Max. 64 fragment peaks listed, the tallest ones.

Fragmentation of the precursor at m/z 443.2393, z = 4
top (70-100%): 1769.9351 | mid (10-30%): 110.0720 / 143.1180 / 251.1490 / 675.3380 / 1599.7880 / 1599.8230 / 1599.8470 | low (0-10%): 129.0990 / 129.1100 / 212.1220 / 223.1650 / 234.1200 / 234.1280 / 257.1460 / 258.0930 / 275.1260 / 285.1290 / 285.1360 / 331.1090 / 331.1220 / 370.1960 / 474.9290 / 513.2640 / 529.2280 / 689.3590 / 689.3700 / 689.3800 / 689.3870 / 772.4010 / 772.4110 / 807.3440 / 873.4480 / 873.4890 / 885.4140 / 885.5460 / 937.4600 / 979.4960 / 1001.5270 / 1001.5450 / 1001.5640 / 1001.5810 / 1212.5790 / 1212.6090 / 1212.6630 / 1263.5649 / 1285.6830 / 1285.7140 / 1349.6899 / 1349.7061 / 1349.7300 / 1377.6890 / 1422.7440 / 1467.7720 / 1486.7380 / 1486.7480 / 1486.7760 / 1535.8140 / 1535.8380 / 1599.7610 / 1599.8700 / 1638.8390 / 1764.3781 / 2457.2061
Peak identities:
y5 689.3700
y7 937.4600
y9 1212.6090
y10 1349.6899
y10²⁺ 675.3380
y11 1486.7380
y12 1599.8230
b12³⁺ 513.2640
b13 1638.8390
y6-CH4SO 772.4110
y10-CH4SO 1285.6830
y11-CH4SO 1422.7440
y12-CH4SO 1535.8140
a2 143.1180
p 1769.9351
Imm-H 110.0720
Ranked matches:
1. GIIHHFKTM(ox)HRYTL | 99%
Modifications: oxidation on M9
Monoisotopic mass: 1768.9195 Da
Precursor error: +4.8 ppm
Backbone bonds with an ion: 8 of 13
Taxon: Homo sapiens
Neutral mass: 1768.928 Da
Stretches of unproven order: G1-I2, F6-K7, T8-M9, H10-Y12

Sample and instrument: The sample comes from Homo sapiens. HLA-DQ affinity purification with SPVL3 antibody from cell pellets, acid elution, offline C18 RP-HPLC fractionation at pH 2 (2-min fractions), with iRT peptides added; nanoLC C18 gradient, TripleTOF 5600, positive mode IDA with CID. Sample conditions: run type: fraction series; strain: IHW09084; material: HLA-homozygous B lymphoblastoid cells; medium: RPMI with 15% fetal bovine serum and sodium pyruvate; extract: HLA-DQ-bound peptides (SPVL3 antibody affinity eluate); fraction: RP-HPLC fraction 20. The analysis was done without digesting the sample with a protease. The spectra were recorded on TripleTOF 5600.